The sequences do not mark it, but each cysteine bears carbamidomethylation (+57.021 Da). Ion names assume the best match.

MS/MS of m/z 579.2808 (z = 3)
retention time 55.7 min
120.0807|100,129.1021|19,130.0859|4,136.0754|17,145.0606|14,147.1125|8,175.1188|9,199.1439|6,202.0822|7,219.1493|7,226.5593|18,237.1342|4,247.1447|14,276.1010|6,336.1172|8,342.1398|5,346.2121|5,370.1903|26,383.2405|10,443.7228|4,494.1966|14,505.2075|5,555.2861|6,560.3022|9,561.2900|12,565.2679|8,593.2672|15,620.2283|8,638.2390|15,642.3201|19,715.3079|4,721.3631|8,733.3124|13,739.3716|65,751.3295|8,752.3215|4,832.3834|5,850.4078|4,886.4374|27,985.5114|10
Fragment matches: 120.0807: imm F | 129.1021: y1-H2O | 130.0859: y1-NH3 | 136.0754: imm Y | 145.0606: b2 | 147.1125: y1 | 202.0822: b3 | 219.1493: internal-VF-CO | 237.1342: internal-HV | 247.1447: internal-VF | 336.1172: internal-GYD | 342.1398: b5-H2O | 370.1903: y7++ | 383.2405: y3 | 443.7228: y8++ | 494.1966: internal-PSGDH | 505.2075: b6-H2O | 555.2861: y5 | 593.2672: internal-PSGDHV | 620.2283: b7-H2O | 638.2390: b7 | 642.3201: y6 | 721.3631: y7-H2O | 733.3124: b8-H2O | 739.3716: y7 | 751.3295: b8 | 832.3834: b9-H2O | 886.4374: y8 | 985.5114: y9
Rank 1: SGGTGYDIVFPSGDHVK
Confidence: near certain, 99%
Modified residues: none | Chemical formula: C77H114N20O26 | Monoisotopic mass: 1734.8213 Da | Share of listed intensity explained: 84% | Cleavages seen: 10 of 16 | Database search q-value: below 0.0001 | Organism: Fervidobacterium pennivorans | Neutral mass: 1734.821 Da | Order taken from the database: S1-G2, T4-D7, G13-D14, H15-V16

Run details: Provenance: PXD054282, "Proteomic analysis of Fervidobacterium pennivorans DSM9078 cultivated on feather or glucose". The origin of the sample is Fervidobacterium pennivorans DSM 9078. Proteins were digested with trypsin. Acquisition was done on Orbitrap Exploris 480.